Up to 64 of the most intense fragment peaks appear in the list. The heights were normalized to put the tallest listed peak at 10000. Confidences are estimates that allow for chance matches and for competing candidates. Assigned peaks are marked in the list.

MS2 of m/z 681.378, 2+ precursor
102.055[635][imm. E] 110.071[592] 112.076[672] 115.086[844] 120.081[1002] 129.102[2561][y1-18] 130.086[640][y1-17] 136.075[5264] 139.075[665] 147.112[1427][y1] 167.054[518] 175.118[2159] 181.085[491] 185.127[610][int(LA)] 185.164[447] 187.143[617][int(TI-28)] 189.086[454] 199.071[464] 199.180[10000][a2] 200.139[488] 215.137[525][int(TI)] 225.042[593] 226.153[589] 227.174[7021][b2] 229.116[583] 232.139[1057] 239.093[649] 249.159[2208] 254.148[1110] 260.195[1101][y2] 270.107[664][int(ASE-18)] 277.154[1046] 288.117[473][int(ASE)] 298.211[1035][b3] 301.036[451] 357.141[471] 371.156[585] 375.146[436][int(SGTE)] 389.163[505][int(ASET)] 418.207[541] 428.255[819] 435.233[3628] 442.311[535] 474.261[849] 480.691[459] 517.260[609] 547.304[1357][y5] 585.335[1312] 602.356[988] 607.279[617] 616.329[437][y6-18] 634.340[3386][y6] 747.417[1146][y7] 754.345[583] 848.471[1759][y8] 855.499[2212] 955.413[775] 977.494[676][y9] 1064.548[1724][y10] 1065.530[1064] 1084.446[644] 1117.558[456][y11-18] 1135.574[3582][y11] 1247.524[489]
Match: LLASETISGTELK
Match confidence: 99%
Also possible: -
Modifications: none
Molecular formula: C59H104N14O22
Theoretical neutral mass: 1360.7450 Da
Intensity explained: 52%
Protein match: ATP-dependent zinc metalloprotease FtsH (ftsH, A0A0K2GHB2)
Position in protein: 583-595
Residues whose order the peaks leave open: G9-E11

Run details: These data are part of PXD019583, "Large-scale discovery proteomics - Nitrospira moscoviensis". The sample analysed here came from Nitrospira moscoviensis. Recorded for this sample: run type: fraction series; strain: M-1; genome: NZ_CP011801.1; material: cells; medium: NOB mineral salts medium with nitrite; setting: membrane bioreactor, steady state; extract: soluble protein fraction, high pH reversed-phase fractionated; fraction: high pH fraction 3. The digest was prepared with trypsin. The spectra were recorded on Q Exactive.